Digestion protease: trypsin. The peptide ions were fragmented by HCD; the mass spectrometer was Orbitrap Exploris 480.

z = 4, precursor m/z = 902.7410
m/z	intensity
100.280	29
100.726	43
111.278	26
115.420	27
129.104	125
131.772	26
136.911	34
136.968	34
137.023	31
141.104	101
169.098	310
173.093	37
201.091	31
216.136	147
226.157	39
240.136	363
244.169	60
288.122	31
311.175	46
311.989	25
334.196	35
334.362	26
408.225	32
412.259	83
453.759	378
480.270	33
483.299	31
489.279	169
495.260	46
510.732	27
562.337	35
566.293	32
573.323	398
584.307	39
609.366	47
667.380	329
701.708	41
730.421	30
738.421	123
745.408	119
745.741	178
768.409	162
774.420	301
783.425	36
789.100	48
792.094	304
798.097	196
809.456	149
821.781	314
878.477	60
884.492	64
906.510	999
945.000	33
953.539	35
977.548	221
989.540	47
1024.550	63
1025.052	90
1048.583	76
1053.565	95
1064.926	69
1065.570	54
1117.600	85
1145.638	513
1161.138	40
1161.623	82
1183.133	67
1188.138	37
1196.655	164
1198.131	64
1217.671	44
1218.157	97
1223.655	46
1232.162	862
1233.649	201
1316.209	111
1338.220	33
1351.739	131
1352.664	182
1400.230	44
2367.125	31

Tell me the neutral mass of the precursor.
Applying (m/z − 1.00728) × 4 yields 3606.935 Da.

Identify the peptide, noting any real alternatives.
* AESKPAPKPAPAPVEDRPAPVQSAAPAAPAAPSAPAPK 99%

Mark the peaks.
y1-H2O 129.104, int PA-CO 141.104, int PA 169.098, a2 173.093, b2 201.091, int SK 216.136, y2-H2O 226.157, int APA 240.136, y2 244.169, b3 288.122, int AAPA 311.175, y7(2+) 334.196, int PAAPA 408.225, y4 412.259, b9(2+) 453.759, b10-H2O(2+) 480.270, y5 483.299, b10(2+) 489.279, b5-H2O 495.260, int PAPKPA 562.337, b6-H2O 566.293, b12(2+) 573.323, b6 584.307, y7 667.380, y8 738.421, b22(3+) 745.408, b22(3+) isotope 745.741, b23(3+) 774.420, b24(3+) 798.097, b8 809.456, b25(3+) 821.781, b9 906.510, b10 977.548, y12 1048.583, b21(2+) 1053.565, y34(3+) 1064.926, b22(2+) 1117.600, b12 1145.638, b23(2+) 1161.138, b24-NH3(2+) 1188.138, b24(2+) 1196.655, b25-NH3(2+) 1223.655, b25(2+) 1232.162, b27(2+) 1316.209, b28(2+) 1351.739, b29(2+) 1400.230

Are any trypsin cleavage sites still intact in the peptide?
Missed cleavages: none.

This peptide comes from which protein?
RNA-binding protein KhpB (khpB, A0A4P6HI69, Solidesulfovibrio carbinolicus), residues 116 to 153.

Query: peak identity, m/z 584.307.
m/z 584.307 corresponds to b6, i.e. the first 6 residues (AESKPA), charge 1+.